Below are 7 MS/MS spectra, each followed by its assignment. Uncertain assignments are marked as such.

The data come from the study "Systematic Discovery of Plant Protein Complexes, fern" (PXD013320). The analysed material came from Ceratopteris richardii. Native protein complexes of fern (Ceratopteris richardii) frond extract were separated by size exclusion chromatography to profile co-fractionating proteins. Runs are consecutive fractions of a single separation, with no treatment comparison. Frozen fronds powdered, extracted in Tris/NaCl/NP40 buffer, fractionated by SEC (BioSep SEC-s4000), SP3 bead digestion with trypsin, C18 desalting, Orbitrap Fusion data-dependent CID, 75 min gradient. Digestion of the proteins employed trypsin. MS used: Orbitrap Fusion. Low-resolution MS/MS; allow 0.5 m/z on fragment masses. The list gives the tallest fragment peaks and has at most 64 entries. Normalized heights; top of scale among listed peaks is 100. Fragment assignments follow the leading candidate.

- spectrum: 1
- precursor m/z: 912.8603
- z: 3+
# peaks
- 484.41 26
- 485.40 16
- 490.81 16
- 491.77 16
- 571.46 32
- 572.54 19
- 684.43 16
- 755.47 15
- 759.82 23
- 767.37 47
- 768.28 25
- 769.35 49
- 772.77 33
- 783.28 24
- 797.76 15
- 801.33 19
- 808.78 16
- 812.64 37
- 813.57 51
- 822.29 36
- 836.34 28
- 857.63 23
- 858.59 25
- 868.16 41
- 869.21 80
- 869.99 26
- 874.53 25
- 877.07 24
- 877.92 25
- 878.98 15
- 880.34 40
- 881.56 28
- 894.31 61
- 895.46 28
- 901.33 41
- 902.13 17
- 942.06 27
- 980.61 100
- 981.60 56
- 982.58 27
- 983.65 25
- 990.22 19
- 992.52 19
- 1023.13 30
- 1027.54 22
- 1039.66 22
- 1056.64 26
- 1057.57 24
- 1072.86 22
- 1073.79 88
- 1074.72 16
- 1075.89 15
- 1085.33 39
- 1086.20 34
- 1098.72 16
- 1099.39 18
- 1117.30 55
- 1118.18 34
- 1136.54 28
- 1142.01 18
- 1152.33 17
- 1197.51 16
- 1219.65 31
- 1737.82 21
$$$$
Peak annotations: no ion series assigned
Peptide: none found

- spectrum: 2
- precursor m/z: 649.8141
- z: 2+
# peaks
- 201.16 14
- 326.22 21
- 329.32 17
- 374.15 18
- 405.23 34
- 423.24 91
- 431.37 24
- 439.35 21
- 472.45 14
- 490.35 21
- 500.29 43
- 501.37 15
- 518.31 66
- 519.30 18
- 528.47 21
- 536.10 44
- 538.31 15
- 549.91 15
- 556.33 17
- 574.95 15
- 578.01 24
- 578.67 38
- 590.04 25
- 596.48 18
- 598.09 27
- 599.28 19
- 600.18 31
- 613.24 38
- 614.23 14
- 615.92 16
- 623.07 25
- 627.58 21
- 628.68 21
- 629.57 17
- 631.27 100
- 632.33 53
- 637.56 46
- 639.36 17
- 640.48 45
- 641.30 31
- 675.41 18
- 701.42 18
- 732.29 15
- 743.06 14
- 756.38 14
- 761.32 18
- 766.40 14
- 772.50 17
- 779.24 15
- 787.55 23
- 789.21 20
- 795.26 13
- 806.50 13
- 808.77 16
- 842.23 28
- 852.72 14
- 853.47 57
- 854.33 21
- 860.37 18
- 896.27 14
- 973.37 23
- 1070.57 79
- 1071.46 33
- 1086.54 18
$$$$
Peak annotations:
326.22 → y3+ +LGH
439.35 → y4+ +I
538.31 → y5+ +V
853.47 → y7+ +EW
1070.57 → y9+ +GC[Carbamidomethyl]
536.10 → y9++
761.32 → b6+
860.37 → b7+ +V
973.37 → b8+ +I
1086.54 → b9+ +L
201.16 → a2+
640.48 → precursor-H2O++
854.33 → y7+ isotope
1071.46 → y9+ isotope
Peptide: DIGC[Carbamidomethyl]EWVILGH, 0.99
Calculated mass: 1297.6125 Da
Intensity explained: 25%
Bonds covered: 6 of 10

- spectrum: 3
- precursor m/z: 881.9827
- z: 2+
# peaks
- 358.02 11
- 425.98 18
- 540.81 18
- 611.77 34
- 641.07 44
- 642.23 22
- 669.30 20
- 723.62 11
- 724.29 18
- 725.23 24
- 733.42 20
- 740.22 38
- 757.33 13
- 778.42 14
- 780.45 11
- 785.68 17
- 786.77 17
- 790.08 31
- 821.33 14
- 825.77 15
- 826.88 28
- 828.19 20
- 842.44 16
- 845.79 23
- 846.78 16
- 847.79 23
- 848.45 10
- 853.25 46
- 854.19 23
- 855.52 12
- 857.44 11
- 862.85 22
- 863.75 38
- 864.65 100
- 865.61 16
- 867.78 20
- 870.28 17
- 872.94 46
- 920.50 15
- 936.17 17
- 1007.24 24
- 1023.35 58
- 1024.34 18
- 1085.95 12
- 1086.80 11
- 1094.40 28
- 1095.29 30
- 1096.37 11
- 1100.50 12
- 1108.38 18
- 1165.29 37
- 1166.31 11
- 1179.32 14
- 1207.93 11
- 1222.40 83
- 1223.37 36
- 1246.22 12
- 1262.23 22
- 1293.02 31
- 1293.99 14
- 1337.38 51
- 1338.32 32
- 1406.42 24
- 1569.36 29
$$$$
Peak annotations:
641.07 → y6+
853.25 → y8+ +IV
1023.35 → y10+ +GI
1094.40 → y11+ +A
1165.29 → y12+ +A
1222.40 → y13+ +G
611.77 → y13++
1337.38 → y14+ +N[Deamidated]
733.42 → y15++ +Q
790.08 → y16++ +I
425.98 → b4+
669.30 → b7+ or y14++
740.22 → y7+ or b8+
872.94 → precursor-H2O++
642.23 → y6+ isotope
854.19 → y8+ isotope
1024.34 → y10+ isotope
1166.31 → y12+ isotope
1223.37 → y13+ isotope
1338.32 → y14+ isotope
Peptide: LAIQN[Deamidated]GAAGIIVSNHGAR, 0.98
Calculated mass: 1761.9486 Da
Intensity explained: 45%
Bonds covered: 9 of 17

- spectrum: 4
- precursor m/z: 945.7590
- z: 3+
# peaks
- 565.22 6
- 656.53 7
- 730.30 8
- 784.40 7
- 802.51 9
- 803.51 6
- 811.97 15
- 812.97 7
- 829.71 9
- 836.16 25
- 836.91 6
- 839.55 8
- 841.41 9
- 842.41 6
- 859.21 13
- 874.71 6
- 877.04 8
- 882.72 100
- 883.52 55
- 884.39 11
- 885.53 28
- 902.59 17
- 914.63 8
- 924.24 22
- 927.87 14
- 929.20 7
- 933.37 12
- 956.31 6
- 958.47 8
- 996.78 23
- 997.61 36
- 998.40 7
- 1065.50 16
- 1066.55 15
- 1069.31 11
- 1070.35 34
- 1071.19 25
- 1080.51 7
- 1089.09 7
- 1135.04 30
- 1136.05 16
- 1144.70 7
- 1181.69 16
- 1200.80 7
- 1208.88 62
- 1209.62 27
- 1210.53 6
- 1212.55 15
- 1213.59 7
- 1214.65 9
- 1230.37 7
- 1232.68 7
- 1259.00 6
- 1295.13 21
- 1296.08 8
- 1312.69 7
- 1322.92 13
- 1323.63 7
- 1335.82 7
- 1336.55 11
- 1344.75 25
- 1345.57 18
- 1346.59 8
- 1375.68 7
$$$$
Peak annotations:
902.59 → y8+
1065.50 → y9+ +Y
1375.68 → y11+ +YF
1312.69 → b12+
730.30 → b13++ +F
811.97 → b14++ +Y
1089.09 → b18++
1181.69 → b20++ +NA
1295.13 → b22++ +NL
1344.75 → b23++ +V
1212.55 → y10+ or y20++
Peptide: ADHSDPDFLNAEFYFYDENANLVK with an M+1 precursor, 0.90
Calculated mass: 2833.2508 Da
Intensity explained: 16%
Bonds covered: 9 of 23

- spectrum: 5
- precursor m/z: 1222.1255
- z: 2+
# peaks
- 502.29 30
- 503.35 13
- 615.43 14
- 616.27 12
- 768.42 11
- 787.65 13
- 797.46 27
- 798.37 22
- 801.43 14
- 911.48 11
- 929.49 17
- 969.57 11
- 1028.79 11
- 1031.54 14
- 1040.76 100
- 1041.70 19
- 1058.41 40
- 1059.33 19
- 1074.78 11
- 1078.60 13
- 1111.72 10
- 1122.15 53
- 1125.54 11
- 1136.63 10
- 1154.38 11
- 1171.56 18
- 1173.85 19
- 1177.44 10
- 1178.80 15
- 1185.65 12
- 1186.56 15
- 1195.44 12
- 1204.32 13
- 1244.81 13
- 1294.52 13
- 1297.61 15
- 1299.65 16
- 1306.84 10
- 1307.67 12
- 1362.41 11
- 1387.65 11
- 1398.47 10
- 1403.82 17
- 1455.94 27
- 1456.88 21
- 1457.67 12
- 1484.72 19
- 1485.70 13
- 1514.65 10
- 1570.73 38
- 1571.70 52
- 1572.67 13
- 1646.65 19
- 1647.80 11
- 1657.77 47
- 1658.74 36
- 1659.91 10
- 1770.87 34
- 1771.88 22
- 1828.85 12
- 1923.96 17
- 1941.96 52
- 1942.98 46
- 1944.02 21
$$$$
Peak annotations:
502.29 → y4+
615.43 → y5+ +L
801.43 → y7+ +AD
929.49 → y8+ +Q
1058.41 → y9+ +E
1171.56 → y10+ +I
1398.47 → y12+ +NL
1455.94 → y13+ +G
1570.73 → y14+ +N[Deamidated]
1657.77 → y15+ +S
1770.87 → y16+ +L
1040.76 → y19++ +PVL
1122.15 → y20++ +Y
1178.80 → y21++ +L
1514.65 → b14+
1828.85 → b17+ +QAD
1941.96 → b18+ +L
911.48 → y8-H2O+
768.42 → b7-H2O+
1923.96 → b18-H2O+
503.35 → y4+ isotope
1059.33 → y9+ isotope
1456.88 → y13+ isotope
1658.74 → y15+ isotope
1771.88 → y16+ isotope
1942.98 → b18+ isotope
Peptide: SLYPVLLSN[Deamidated]GNLIEQADLPDDR, 0.65; or SLYPVLLSNGN[Deamidated]LIEQADLPDDR, 0.20

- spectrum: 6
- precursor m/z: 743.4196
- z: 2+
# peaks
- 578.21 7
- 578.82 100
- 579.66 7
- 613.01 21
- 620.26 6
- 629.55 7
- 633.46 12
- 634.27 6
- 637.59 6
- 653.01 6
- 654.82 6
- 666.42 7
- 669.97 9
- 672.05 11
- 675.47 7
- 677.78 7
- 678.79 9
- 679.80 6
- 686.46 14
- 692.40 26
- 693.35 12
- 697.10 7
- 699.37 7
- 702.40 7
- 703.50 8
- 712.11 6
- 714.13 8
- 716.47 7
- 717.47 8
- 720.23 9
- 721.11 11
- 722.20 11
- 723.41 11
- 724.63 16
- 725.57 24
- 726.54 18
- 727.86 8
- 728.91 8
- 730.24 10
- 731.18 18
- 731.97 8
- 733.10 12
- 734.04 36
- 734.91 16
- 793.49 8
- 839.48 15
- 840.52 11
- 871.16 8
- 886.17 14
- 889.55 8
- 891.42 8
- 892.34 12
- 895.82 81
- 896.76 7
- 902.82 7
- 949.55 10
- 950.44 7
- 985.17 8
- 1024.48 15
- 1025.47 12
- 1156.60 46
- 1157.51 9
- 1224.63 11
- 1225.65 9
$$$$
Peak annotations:
692.40 → y6+
839.48 → y7+ +F
1024.48 → y9+ +GQ
1224.63 → y11+ +SL
613.01 → y11++
793.49 → b7+
675.47 → y6-NH3+
949.55 → y8-H2O+
734.04 → precursor-H2O++
693.35 → y6+ isotope
1025.47 → y9+ isotope
1225.65 → y11+ isotope
Peptide: FISLGQFPTPIHK with an M+1 precursor, 0.60

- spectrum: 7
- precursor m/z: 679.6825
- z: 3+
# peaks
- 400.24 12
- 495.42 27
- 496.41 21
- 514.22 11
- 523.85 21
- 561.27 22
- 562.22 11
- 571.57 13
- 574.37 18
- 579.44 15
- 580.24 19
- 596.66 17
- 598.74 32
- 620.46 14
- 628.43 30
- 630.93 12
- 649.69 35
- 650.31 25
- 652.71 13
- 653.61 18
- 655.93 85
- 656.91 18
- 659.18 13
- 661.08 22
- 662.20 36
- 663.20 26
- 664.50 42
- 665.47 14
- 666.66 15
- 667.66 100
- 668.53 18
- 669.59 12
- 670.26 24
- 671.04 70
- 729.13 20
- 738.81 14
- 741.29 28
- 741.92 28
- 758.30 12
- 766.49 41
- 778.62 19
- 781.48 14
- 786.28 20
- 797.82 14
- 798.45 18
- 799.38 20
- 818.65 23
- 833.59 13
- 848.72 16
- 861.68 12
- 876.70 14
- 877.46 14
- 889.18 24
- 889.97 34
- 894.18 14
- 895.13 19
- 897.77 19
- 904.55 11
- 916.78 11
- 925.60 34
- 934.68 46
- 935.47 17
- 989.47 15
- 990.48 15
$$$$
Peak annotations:
561.27 → y5+
662.20 → y6+ +T
799.38 → y7+ +H
514.22 → y9++ +EV
628.43 → y11++ +ID
741.29 → y13++ +LL
848.72 → y15++ +TI
934.68 → y17++ +DG
655.93 → y18+++ +P
781.48 → b8+
Peptide: APDGTILLIDEVHTPDSSR with an M+1 precursor, 0.99
Calculated mass: 2035.0222 Da
Intensity explained: 21%
Bonds covered: 9 of 18